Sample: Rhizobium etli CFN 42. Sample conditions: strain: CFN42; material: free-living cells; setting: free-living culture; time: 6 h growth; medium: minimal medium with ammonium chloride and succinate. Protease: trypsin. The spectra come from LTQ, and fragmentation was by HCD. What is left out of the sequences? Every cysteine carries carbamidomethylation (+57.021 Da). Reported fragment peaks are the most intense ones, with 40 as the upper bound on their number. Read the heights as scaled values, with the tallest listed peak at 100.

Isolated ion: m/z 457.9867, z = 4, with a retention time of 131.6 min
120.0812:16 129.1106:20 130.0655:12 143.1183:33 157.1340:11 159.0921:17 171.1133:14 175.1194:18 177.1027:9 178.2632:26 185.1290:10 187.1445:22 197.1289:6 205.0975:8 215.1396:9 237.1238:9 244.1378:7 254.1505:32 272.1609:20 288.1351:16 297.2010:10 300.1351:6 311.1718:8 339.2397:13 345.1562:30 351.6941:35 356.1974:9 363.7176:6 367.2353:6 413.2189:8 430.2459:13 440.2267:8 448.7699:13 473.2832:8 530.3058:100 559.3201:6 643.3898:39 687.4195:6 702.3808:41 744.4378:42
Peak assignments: 175.1194 is y1, 702.3808 is y6, 351.6941 is y6^2, 185.1290 is b2, 157.1340 is a2, 159.0921 is immonium W
Plausible peptides: {"LAADWWEAALPGHVHR": 0.60}